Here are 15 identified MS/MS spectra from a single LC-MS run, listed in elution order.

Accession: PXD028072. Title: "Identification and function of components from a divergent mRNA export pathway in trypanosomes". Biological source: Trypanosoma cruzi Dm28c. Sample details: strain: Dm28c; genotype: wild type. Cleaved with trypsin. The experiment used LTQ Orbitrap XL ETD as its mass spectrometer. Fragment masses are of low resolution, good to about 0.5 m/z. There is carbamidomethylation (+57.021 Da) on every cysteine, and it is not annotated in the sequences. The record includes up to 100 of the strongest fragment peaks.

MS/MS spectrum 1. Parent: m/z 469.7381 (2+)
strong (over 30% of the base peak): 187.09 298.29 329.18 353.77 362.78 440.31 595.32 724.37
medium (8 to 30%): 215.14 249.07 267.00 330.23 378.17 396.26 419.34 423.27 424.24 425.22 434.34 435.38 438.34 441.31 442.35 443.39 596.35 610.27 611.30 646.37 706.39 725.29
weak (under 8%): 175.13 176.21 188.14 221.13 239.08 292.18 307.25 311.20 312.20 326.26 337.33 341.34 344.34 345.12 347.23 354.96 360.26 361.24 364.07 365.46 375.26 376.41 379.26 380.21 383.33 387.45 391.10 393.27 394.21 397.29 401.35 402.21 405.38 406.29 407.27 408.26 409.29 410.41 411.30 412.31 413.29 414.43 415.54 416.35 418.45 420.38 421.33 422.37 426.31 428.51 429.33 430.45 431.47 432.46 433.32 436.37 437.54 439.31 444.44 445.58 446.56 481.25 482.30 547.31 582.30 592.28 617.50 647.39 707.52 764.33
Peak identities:
175.13 → y1+
329.18 → y3+
595.32 → y5+
298.29 → y5++
724.37 → y6+
362.78 → y6++
419.34 → y7++
215.14 → b2+
481.25 → b4+
610.27 → b5+
764.33 → b7+
311.20 → y3-H2O+
326.26 → b3-H2O+
592.28 → b5-H2O+
187.09 → a2+
596.35 → y5+ iso1
611.30 → b5+ iso1
725.29 → y6+ iso1
Call: TIEHEPGR
Certainty: 99%
Calculated monoisotopic mass: 937.4617 Da
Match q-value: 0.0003

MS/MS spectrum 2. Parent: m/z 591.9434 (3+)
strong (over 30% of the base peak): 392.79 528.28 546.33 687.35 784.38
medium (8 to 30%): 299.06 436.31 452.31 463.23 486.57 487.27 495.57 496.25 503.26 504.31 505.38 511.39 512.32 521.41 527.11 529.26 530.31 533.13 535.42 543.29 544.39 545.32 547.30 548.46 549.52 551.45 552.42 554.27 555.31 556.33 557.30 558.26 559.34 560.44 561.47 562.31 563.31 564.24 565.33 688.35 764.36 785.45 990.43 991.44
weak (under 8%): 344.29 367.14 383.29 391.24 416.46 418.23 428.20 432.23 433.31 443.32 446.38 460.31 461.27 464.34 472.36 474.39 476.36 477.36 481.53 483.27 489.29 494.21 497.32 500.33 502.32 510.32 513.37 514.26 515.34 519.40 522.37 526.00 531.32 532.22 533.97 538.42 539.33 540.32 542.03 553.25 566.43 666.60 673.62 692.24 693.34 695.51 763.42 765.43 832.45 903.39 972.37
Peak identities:
432.23 → y4+
503.26 → y5+
687.35 → y7+
784.38 → y8+
392.79 → y8++
436.31 → y9++
367.14 → b4+
832.45 → b9+
903.39 → b10+
452.31 → b10++
990.43 → b11+
544.39 → b12++
543.29 → b6-H2O+
535.42 → b12-H2O++
688.35 → y7+ iso1
785.45 → y8+ iso1
991.44 → b11+ iso1
Call: GDGHPPAAEASPPSAGEAR
Certainty: 99%
Calculated monoisotopic mass: 1772.8078 Da
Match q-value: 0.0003

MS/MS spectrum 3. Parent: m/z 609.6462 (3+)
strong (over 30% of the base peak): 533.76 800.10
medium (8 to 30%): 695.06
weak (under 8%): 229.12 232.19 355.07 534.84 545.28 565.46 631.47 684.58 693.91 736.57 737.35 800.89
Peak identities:
232.19 → y2+
545.28 → y5+
695.06 → y13++
800.10 → y15++
533.76 → y15+++
229.12 → b2+
Call: VEPLGDTTVVRDPTDGR
Certainty: 90%
Calculated monoisotopic mass: 1825.9170 Da
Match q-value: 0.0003

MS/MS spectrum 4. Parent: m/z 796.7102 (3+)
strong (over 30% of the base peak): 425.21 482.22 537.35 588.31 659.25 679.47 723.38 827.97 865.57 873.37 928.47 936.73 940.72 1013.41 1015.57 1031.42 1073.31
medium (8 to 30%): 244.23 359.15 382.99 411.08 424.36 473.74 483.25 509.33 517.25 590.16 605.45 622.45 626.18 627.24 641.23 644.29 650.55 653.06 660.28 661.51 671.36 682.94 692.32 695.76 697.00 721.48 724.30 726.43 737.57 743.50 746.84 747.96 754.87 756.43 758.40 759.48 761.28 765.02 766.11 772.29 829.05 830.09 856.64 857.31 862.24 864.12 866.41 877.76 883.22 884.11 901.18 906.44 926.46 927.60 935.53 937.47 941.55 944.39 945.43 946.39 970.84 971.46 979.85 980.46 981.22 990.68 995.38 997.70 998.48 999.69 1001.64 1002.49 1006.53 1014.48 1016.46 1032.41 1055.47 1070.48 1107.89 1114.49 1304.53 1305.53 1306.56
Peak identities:
244.23 → y2+
359.15 → y3+
517.25 → y5+
588.31 → y6+
659.25 → y7+
772.29 → y8+
679.47 → y14++
644.29 → b7+
873.37 → b9+
944.39 → b10+
1031.42 → b11+
865.57 → b18++
901.18 → b19++
936.73 → b20++
1015.57 → b22++
1073.31 → b23++
1055.47 → y11-NH3+
1013.41 → b11-H2O+
758.40 → b8+ or y16++
979.85 → y20++ or b21++
660.28 → y7+ iso1
1014.48 → b11-H2O+ iso1
1032.41 → b11+ iso1
Call: AAEGTTLNDASPSTADNLAASADPK
Certainty: 99%
Calculated monoisotopic mass: 2387.1088 Da
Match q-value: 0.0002

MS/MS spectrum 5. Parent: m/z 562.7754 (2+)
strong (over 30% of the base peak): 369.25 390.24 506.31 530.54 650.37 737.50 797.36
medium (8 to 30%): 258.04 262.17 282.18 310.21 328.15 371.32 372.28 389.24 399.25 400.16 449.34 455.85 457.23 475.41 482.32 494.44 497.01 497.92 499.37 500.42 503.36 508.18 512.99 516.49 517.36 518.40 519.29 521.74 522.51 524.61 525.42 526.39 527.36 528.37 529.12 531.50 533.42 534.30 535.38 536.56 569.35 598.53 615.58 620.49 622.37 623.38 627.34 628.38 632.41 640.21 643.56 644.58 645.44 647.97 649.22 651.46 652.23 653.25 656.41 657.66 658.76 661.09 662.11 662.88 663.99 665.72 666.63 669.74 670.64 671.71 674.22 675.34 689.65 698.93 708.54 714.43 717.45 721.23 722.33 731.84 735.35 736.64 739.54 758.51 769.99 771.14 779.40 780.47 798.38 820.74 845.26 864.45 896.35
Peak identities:
262.17 → y2+
390.24 → y3+
503.36 → y4+
650.37 → y5+
797.36 → y6+
506.31 → y8++
328.15 → b3+
622.37 → b5+
735.35 → b6+
310.21 → b3-H2O+
457.23 → b4-H2O+
651.46 → y5+ iso1
798.38 → y6+ iso1
Call: (ac)-ATLM(ox)M(ox)LQSR
Certainty: 99%
Calculated monoisotopic mass: 1123.5366 Da
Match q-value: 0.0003

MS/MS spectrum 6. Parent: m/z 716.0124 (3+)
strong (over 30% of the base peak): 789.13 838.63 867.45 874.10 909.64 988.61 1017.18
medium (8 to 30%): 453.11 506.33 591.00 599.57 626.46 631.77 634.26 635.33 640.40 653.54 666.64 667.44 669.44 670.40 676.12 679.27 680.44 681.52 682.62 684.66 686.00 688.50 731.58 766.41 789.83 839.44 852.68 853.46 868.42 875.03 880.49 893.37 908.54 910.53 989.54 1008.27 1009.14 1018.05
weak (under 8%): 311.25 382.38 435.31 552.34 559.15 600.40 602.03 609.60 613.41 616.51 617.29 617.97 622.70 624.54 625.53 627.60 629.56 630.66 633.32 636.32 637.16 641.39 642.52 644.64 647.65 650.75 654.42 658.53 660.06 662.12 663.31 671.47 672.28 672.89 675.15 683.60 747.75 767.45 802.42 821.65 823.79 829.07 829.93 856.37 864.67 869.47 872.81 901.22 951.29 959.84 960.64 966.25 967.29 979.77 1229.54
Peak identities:
435.31 → y3+
506.33 → y4+
635.33 → y5+
766.41 → y6+
867.45 → y7+
731.58 → y12++
789.13 → y13++
838.63 → y14++
874.10 → y15++
909.64 → y16++
988.61 → y18++
1017.18 → y19++
591.00 → b12++
856.37 → b17++
552.34 → b7-H2O+
640.40 → b13++ or y17+++
636.32 → y5+ iso1
767.45 → y6+ iso1
868.42 → y7+ iso1
Call: LGGTAAVDEDHNVTMEAFIR
Certainty: 99%
Calculated monoisotopic mass: 2145.0161 Da
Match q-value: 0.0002

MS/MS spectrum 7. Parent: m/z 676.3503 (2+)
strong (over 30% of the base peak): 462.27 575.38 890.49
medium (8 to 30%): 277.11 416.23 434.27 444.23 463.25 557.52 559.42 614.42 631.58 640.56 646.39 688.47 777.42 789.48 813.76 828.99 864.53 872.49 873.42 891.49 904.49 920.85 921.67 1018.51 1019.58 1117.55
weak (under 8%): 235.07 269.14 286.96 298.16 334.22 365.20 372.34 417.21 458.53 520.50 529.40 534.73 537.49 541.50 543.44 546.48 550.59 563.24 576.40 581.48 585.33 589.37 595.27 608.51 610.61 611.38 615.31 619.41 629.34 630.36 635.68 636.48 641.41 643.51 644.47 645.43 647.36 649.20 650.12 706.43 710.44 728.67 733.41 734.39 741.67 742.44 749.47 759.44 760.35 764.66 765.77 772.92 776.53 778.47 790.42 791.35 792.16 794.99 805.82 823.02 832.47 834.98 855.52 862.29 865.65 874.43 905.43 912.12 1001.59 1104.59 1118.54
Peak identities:
365.20 → y3+
462.27 → y4+
575.38 → y5+
688.47 → y6+
789.48 → y7+
904.49 → y8+
1018.51 → y9+
1117.55 → y10+
559.42 → y10++
235.07 → b2+
334.22 → b3+
563.24 → b5+
777.42 → b7+
890.49 → b8+
444.23 → y4-H2O+
646.39 → b6-H2O+
759.44 → b7-H2O+
872.49 → b8-H2O+
873.42 → b8-NH3+
463.25 → y4+ iso1
576.40 → y5+ iso1
778.47 → b7+ iso1
790.42 → y7+ iso1
874.43 → b8-NH3+ iso1
891.49 → b8+ iso1
905.43 → y8+ iso1
1019.58 → y9+ iso1
1118.54 → y10+ iso1
Call: AYVNDTLLPSMK
Certainty: 99%
Calculated monoisotopic mass: 1350.6853 Da
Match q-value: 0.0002

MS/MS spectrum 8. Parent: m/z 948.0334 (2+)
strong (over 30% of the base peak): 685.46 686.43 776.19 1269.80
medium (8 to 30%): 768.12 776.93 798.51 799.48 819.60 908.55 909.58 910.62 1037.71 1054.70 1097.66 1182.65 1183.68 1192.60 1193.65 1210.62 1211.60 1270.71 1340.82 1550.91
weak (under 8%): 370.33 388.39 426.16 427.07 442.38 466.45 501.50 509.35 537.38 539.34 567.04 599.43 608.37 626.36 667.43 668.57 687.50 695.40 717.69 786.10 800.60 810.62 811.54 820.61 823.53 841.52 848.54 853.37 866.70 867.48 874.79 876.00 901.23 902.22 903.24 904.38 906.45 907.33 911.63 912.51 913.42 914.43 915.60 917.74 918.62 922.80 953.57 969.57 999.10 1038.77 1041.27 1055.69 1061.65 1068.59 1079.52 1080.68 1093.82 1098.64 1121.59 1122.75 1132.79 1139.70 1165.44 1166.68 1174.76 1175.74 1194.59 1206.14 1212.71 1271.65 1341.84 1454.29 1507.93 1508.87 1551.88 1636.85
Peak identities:
388.39 → y3+
501.50 → y4+
685.46 → y6+
798.51 → y7+
1054.70 → y9+
1182.65 → y10+
1269.80 → y11+
1340.82 → y12+
1550.91 → y14+
776.19 → y14++
819.60 → y15++
442.38 → b5+
626.36 → b7+
841.52 → b9+
969.57 → b10+
1097.66 → b11+
1210.62 → b12+
1507.93 → b15+
370.33 → y3-H2O+
667.43 → y6-H2O+
908.55 → y8-H2O+
909.58 → y8-NH3+
1037.71 → y9-NH3+
537.38 → b6-H2O+
608.37 → b7-H2O+
695.40 → b8-H2O+
823.53 → b9-H2O+
1079.52 → b11-H2O+
1192.60 → b12-H2O+
686.43 → y6+ iso1
799.48 → y7+ iso1
910.62 → y8-NH3+ iso1
1038.77 → y9-NH3+ iso1
1055.69 → y9+ iso1
1098.64 → b11+ iso1
1211.60 → b12+ iso1
1270.71 → y11+ iso1
1341.84 → y12+ iso1
1508.87 → b15+ iso1
1551.88 → y14+ iso1
Call: ASVSPLASQQQLPSLQLK
Certainty: 99%
Calculated monoisotopic mass: 1894.0524 Da
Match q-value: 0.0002

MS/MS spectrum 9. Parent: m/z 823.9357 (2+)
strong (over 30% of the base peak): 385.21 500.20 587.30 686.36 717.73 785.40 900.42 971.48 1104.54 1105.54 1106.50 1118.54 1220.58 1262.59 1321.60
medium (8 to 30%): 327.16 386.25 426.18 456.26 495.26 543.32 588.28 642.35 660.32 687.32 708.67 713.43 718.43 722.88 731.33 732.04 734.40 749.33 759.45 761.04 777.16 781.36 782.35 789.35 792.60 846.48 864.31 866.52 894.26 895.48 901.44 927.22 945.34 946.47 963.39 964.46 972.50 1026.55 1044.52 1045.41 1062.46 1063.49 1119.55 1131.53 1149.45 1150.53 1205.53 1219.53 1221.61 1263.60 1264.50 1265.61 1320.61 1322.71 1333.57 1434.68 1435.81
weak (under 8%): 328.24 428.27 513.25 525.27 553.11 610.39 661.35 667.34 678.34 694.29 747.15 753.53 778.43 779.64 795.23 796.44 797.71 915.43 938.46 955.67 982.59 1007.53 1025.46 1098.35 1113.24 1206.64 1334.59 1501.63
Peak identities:
667.34 → y5+
781.36 → y6+
894.26 → y7+
1007.53 → y8+
1104.54 → y9+
553.11 → y9++
1219.53 → y10+
610.39 → y10++
1320.61 → y11+
717.73 → y12++
327.16 → b3+
428.27 → b4+
543.32 → b5+
753.53 → b7+
866.52 → b8+
525.27 → b5-H2O+
Call: NVITDPLLNEYEVK
Certainty: 90%
Calculated monoisotopic mass: 1645.8563 Da
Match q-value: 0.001

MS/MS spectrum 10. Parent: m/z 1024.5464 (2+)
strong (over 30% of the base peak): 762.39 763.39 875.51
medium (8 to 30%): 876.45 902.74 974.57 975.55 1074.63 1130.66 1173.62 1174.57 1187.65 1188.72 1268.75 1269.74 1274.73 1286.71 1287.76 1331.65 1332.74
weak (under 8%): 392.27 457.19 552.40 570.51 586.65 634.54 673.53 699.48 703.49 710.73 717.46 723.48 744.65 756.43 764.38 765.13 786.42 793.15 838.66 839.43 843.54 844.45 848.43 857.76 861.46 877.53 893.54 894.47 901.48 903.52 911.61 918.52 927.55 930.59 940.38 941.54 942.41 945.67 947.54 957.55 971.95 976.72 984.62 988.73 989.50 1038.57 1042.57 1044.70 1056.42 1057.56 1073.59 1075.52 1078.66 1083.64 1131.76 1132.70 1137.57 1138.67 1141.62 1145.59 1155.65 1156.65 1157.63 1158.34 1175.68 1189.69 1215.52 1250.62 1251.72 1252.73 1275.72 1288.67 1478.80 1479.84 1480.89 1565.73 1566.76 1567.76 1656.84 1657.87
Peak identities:
392.27 → y4+
762.39 → y7+
875.51 → y8+
974.57 → y9+
1073.59 → y10+
1130.66 → y11+
1187.65 → y12+
1274.73 → y13+
1331.65 → y14+
911.61 → y18++
717.46 → b6+
861.46 → b8+
918.52 → b9+
975.55 → b10+
1074.63 → b11+
1173.62 → b12+
1286.71 → b13+
1656.84 → b16+
902.74 → y18-H2O++
699.48 → b6-H2O+
756.43 → b7-H2O+
843.54 → b8-H2O+
844.45 → b8-NH3+
901.48 → b9-NH3+
1155.65 → b12-H2O+
1156.65 → b12-NH3+
1268.75 → b13-H2O+
763.39 → y7+ iso1
876.45 → y8+ iso1
976.72 → b10+ iso1
1075.52 → b11+ iso1
1131.76 → y11+ iso1
1157.63 → b12-NH3+ iso1
1174.57 → b12+ iso1
1188.72 → y12+ iso1
1275.72 → y13+ iso1
1287.76 → b13+ iso1
1332.74 → y14+ iso1
1657.87 → b16+ iso1
Call: LLQQSFGSGGVVLPLCSTGK
Certainty: 99%
Calculated monoisotopic mass: 2047.0772 Da
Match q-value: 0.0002

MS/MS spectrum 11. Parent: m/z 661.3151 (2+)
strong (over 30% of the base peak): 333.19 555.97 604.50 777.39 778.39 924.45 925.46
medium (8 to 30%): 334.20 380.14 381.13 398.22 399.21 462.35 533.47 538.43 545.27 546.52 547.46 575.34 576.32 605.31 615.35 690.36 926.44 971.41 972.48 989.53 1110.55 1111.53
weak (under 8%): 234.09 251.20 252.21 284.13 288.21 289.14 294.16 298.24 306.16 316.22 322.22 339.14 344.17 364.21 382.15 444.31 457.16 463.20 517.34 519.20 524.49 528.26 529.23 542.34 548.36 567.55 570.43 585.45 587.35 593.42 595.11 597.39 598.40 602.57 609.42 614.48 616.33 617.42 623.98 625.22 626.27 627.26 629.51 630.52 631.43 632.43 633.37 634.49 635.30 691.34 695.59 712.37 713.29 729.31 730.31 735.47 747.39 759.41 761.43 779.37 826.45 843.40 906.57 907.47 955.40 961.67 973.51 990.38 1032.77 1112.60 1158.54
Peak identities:
333.19 → y2+
462.35 → y3+
575.34 → y4+
690.36 → y5+
777.39 → y6+
924.45 → y7+
1110.55 → y8+
555.97 → y8++
604.50 → y9++
398.22 → b3+
545.27 → b4+
632.43 → b5+
747.39 → b6+
989.53 → b8+
316.22 → y2-NH3+
759.41 → y6-H2O+
380.14 → b3-H2O+
528.26 → b4-NH3+
615.35 → b5-NH3+
729.31 → b6-H2O+
730.31 → b6-NH3+
843.40 → b7-NH3+
971.41 → b8-H2O+
1158.54 → b9-NH3+
517.34 → a4+
399.21 → b3+ iso1
463.20 → y3+ iso1
576.32 → y4+ iso1
691.34 → y5+ iso1
778.39 → y6+ iso1
925.46 → y7+ iso1
990.38 → b8+ iso1
1111.53 → y8+ iso1
Call: NPWFSDLEWK
Certainty: 99%
Calculated monoisotopic mass: 1320.6139 Da
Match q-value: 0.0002

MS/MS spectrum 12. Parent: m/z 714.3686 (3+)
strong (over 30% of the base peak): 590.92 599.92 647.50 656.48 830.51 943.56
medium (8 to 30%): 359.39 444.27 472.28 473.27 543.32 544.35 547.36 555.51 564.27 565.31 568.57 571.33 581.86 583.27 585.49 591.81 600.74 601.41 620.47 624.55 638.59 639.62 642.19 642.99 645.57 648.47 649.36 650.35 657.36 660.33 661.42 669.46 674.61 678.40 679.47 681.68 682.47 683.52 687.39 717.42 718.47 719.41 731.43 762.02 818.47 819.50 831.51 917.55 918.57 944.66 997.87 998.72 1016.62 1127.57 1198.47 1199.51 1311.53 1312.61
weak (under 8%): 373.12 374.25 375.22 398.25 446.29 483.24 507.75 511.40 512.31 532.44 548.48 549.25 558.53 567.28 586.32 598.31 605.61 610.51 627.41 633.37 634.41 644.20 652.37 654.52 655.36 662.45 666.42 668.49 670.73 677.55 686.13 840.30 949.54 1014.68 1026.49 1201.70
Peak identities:
374.25 → y4+
473.27 → y5+
620.47 → y6+
717.42 → y7+
359.39 → y7++
830.51 → y8+
943.56 → y9+
472.28 → y9++
1014.68 → y10+
507.75 → y10++
558.53 → y11++
483.24 → b4+
840.30 → b7+
1026.49 → b8+
1127.57 → b9+
564.27 → b9++
1198.47 → b10+
599.92 → b10++
1311.53 → b11+
656.48 → b11++
590.92 → b10-H2O++
647.50 → b11-H2O++
831.51 → y8+ iso1
944.66 → y9+ iso1
1199.51 → b10+ iso1
1312.61 → b11+ iso1
Call: SEEHLDEWTAILPFVGAVK
Certainty: 99%
Calculated monoisotopic mass: 2140.0841 Da
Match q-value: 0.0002

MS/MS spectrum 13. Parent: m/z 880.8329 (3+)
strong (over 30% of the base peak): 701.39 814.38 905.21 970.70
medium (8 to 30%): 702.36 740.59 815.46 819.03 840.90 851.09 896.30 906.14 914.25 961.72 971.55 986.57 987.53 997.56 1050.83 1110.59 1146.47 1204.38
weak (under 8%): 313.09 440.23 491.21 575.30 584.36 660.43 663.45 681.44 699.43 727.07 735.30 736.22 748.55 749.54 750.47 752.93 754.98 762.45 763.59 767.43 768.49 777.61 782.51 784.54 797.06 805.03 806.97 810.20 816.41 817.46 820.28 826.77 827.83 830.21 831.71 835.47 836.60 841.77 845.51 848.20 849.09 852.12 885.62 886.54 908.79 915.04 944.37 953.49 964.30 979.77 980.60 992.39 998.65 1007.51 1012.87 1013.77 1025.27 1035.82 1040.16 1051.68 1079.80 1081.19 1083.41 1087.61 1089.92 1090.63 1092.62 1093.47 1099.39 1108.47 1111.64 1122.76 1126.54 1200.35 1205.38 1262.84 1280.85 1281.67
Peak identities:
491.21 → y5+
701.39 → y7+
814.38 → y8+
986.57 → y10+
1087.61 → y11+
313.09 → b3+
584.36 → b6+
997.56 → b10+
1110.59 → b11+
914.25 → b19++
970.70 → b20++
1204.38 → b25++
767.43 → b8-NH3+
1092.62 → b11-H2O+
819.03 → b17-H2O++
905.21 → b19-H2O++
961.72 → b20-H2O++
702.36 → y7+ iso1
815.46 → y8+ iso1
987.53 → y10+ iso1
998.65 → b10+ iso1
1111.64 → b11+ iso1
Call: QALLGTTVNVLGLDGTTTALPLTGVSK
Certainty: 99%
Calculated monoisotopic mass: 2639.4745 Da
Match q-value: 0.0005

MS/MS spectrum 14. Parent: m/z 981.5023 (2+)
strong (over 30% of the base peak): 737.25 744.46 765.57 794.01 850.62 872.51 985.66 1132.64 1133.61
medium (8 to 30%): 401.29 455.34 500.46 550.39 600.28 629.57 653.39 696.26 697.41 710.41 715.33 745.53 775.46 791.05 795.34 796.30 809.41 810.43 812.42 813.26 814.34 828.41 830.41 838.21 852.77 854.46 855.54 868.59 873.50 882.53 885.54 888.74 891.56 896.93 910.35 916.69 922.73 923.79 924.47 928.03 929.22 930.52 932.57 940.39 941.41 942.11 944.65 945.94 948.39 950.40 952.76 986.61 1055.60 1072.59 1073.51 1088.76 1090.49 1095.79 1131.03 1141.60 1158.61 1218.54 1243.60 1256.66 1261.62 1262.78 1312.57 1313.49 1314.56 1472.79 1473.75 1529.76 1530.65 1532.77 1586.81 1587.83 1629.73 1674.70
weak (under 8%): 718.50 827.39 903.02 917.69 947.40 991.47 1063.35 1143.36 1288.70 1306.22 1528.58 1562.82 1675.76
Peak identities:
401.29 → y3+
500.46 → y4+
744.46 → y6+
872.51 → y7+
985.66 → y8+
1132.64 → y9+
1261.62 → y10+
1472.79 → y12+
737.25 → y12++
1529.76 → y13+
765.57 → y13++
1586.81 → y14+
794.01 → y14++
850.62 → y15++
830.41 → b8+
1090.49 → b10+
1218.54 → b11+
854.46 → y7-H2O+
812.42 → b8-H2O+
1072.59 → b10-H2O+
745.53 → y6+ iso1
873.50 → y7+ iso1
986.61 → y8+ iso1
1133.61 → y9+ iso1
1262.78 → y10+ iso1
1473.75 → y12+ iso1
1530.65 → y13+ iso1
1587.83 → y14+ iso1
Call: DFLGGPNEFIQDEVLLR
Certainty: 99%
Calculated monoisotopic mass: 1960.9894 Da
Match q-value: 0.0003

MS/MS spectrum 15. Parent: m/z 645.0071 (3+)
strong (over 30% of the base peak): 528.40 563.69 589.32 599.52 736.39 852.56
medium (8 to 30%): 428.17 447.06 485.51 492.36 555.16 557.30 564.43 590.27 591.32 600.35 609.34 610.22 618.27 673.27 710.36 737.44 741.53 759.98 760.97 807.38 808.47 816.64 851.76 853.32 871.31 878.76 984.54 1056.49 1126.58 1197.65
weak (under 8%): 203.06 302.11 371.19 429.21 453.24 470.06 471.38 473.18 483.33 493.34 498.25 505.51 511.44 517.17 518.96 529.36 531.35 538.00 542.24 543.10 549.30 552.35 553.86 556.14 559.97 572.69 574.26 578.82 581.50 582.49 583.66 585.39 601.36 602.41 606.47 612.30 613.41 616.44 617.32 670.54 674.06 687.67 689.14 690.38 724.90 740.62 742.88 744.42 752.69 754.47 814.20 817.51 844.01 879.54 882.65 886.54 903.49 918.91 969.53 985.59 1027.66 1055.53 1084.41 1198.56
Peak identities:
492.36 → y4+
589.32 → y5+
736.39 → y6+
807.38 → y7+
542.24 → b5+
984.54 → b9+
1055.53 → b10+
528.40 → b10++
1126.58 → b11+
563.69 → b11++
1197.65 → b12+
599.52 → b12++
673.27 → b13++
851.76 → b16++
816.64 → y15-H2O++
871.31 → b8+ or b17-H2O++
590.27 → y5+ iso1
737.44 → y6+ iso1
808.47 → y7+ iso1
985.59 → b9+ iso1
1198.56 → b12+ iso1
Call: AVLEEEEALAAAFPFLGR
Certainty: 99%
Calculated monoisotopic mass: 1931.9993 Da
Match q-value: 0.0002